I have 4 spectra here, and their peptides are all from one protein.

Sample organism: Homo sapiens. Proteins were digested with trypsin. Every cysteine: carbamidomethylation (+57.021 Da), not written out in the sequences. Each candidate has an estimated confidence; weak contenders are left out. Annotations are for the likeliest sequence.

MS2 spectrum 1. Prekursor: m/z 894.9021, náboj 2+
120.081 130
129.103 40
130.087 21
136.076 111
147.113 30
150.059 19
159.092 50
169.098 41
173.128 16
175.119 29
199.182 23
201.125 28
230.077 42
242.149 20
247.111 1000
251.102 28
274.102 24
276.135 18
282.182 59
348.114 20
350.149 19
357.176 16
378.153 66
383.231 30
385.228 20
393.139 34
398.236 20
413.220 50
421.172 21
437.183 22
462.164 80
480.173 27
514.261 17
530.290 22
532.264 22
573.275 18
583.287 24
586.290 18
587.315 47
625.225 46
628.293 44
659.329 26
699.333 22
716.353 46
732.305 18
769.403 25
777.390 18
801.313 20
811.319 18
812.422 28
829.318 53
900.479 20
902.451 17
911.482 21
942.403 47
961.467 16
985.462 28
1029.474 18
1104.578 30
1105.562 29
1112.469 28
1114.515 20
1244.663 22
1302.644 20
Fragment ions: 150.06 y1 +M, 247.11 y2 +P, 378.15 y3 +M, 659.33 y6 +PAL, 230.08 b2 +ND, 393.14 b3 +Y, 480.17 b4 +S, 829.32 b6 +YW, 942.40 b7 +L, 462.16 b4-H2O, 625.23 b5-H2O, 1112.47 b9-H2O, 169.10 internal PA, 173.13 internal LS-CO, 201.13 internal LS, 251.10 internal YS, 282.18 internal PAL, 350.15 internal YW, 357.18 internal STPA, 383.23 internal TPAL, 413.22 internal PALM, 437.18 internal SYW, 136.08 Y immonium, 159.09 W immonium
Putative peptide: NDYSYWLSTPALMPM
Chance of being right: 0.99

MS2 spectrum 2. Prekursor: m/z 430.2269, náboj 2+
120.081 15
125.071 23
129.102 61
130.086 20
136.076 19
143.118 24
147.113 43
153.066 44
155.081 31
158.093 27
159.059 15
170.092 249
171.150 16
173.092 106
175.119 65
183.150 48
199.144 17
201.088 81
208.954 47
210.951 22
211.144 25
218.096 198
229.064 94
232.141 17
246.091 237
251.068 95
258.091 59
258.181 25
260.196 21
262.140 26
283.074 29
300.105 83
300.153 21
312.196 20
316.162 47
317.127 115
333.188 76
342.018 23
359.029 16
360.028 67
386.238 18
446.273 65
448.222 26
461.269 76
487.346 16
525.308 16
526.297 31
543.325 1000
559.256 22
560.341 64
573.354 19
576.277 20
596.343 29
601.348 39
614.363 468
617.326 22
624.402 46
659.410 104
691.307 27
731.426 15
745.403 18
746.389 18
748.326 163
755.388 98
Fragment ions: 175.12 y1 +R, 232.14 y2 +G, 333.19 y3 +T, 446.27 y4 +I, 543.33 y5 +P, 614.36 y6 +A, 745.40 y7 +M, 246.09 b2 +NM, 317.13 b3 +A, 158.09 y1-NH3, 316.16 y3-NH3, 526.30 y5-NH3, 229.06 b2-NH3, 300.11 b3-NH3, 218.10 a2, 183.15 internal PI-CO, 211.14 internal PI
Putative peptide: NMAPITGR
Chance of being right: 0.99

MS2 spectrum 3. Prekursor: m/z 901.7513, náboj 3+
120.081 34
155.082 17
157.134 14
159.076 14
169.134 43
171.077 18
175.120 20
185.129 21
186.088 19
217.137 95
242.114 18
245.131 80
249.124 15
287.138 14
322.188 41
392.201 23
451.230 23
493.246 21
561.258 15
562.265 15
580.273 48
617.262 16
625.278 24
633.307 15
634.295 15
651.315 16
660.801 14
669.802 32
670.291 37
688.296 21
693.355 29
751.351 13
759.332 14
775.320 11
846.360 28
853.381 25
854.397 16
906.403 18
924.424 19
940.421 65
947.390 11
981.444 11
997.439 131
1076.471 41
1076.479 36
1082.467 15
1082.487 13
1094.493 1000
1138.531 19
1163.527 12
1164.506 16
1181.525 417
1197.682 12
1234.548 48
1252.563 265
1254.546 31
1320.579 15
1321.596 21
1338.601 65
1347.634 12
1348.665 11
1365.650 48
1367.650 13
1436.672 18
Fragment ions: 175.12 y1 +R, 322.19 y2 +F, 451.23 y3 +E, 693.36 y5 +LE, 853.38 y6 +C, 940.42 y7 +S, 997.44 y8 +G, 1094.49 y9 +P, 1181.53 y10 +S, 1252.56 y11 +A, 1365.65 y12 +L, 1436.67 y13 +A, 245.13 b2 +IM, 392.20 b3 +F, 493.25 b4 +T, 580.27 b5 +S, 651.32 b6 +A, 924.42 b9 +GSE, 981.44 b10 +G, 1082.49 b11 +T, 1338.60 b14 +GQA, 1076.48 y9-H2O, 1163.53 y10-H2O, 1164.51 y10-NH3, 1234.55 y11-H2O, 1347.63 y12-H2O, 562.27 b5-H2O, 633.31 b6-H2O, 906.40 b9-H2O, 1320.58 b14-H2O, 217.14 a2, 155.08 internal PG, 157.13 internal AL-CO, 159.08 internal SA, 185.13 internal AL, 186.09 internal GQ, 242.11 internal SPG, 249.12 internal FT, 287.14 internal TGQ, 120.08 F immonium
Putative peptide: IMFTSAGSEGTGQALASPGSCLEEFR
Chance of being right: 0.99

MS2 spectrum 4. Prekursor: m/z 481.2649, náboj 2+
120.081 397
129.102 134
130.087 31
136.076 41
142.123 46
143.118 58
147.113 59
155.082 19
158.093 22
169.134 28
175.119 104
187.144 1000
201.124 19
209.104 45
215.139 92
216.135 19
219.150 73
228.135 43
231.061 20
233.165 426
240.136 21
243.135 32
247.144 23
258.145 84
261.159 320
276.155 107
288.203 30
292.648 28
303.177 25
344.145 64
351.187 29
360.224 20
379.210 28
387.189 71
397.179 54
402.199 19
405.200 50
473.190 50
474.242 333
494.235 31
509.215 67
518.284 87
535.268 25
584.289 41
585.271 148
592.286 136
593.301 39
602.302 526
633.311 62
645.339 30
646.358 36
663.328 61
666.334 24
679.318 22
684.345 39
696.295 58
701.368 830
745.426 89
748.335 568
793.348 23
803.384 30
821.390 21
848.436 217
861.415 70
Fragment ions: 175.12 y1 +R, 303.18 y2 +Q, 474.24 y4 +GN, 602.30 y5 +Q, 701.37 y6 +V, 351.19 y6^2, 848.44 y7 +F, 261.16 b2 +LF, 360.22 b3 +V, 158.09 y1-NH3, 585.27 y5-NH3, 684.35 y6-NH3, 233.17 a2, 219.15 internal FV-CO, 228.14 internal VQ, 247.14 internal FV, 120.08 F immonium
Putative peptide: LFVQGNQR
Chance of being right: 0.99

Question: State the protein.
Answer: Collagen alpha-3(IV) chain (COL4A3, Q01955).